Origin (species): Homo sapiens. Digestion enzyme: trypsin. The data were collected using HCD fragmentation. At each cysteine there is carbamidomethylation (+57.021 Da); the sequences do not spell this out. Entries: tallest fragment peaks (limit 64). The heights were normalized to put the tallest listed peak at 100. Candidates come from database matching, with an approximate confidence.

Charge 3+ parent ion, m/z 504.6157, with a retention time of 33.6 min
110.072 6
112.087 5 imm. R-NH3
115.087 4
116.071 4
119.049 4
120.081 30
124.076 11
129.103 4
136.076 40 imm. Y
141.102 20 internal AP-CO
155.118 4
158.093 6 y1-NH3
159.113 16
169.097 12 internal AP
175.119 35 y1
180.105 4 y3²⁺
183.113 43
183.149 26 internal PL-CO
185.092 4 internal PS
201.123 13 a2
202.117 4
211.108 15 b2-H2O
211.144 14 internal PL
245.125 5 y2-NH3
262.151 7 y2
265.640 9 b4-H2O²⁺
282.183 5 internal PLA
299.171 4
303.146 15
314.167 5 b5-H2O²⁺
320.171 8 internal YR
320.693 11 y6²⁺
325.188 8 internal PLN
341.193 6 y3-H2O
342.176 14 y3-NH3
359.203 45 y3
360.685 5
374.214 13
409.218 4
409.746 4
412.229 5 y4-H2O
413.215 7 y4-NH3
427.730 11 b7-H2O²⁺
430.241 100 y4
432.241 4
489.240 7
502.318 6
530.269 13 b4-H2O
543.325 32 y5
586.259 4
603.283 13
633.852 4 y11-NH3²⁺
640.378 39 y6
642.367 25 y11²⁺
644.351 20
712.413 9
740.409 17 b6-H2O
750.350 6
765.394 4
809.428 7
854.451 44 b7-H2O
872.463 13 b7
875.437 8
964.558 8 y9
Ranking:
1. [Acetyl]-SVYRPLNPLAPSR, probability 0.99
Modifications: acetylation on the N-terminus | Calculated monoisotopic mass: 1510.8256 Da | Matched intensity: 71% | Source protein: ERO1-like protein beta (ERO1B, Q86YB8) | Protein positions: 212-224 | Precursor neutral mass: 1510.825 Da | Residues the ladder does not order: S1-V2, Y3-R4, P5-N7